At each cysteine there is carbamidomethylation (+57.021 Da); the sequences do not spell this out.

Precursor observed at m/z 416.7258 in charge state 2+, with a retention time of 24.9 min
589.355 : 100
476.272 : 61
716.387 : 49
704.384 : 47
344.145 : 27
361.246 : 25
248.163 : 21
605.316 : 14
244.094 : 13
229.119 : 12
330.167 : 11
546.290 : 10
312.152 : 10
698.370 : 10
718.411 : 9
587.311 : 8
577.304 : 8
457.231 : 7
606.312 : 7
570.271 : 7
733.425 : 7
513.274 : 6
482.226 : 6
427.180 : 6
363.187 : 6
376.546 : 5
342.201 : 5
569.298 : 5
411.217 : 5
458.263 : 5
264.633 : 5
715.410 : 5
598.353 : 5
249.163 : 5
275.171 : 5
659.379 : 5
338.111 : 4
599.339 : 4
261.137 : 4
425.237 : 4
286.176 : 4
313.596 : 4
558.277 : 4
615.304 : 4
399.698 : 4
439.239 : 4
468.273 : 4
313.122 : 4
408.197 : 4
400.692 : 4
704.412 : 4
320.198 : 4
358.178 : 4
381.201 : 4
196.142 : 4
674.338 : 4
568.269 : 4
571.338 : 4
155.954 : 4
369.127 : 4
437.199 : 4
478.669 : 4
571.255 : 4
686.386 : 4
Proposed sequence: NELDLTK
Certainty: probable, 95%
Molecular formula: C35H61N9O14
Calculated mass: 831.4338 Da
Mass error: +3.9 ppm
Matched intensity: 40%
From protein: Protein FAM184A (FAM184A, Q8NB25)
Organism: Homo sapiens
Observed mass: 831.437 Da
Cleavage: one end was not made by the enzyme
Order taken from the database: T6-K7
Explained peaks: y2 (248.163), y3 (361.246), y4 (476.272), y5 (589.355), y6 (718.411), b2 (244.094), y4-H2O (458.263), y5-H2O (571.338), y5-H2O^2 (286.176), b5-NH3 (568.269), internal DLT (330.167), internal LDL (342.201)

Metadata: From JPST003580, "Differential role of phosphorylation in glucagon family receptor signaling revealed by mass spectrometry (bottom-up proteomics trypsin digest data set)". This sample is of Homo sapiens origin. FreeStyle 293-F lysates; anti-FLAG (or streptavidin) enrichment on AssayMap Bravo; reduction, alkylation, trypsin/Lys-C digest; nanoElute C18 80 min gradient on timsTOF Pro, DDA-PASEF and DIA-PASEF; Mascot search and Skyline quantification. Sample details: strain: FreeStyle 293-F; material: cells; treatment: glucagon (1-29); dose: 1 µM; time: 10 min. The proteins underwent trypsin digestion.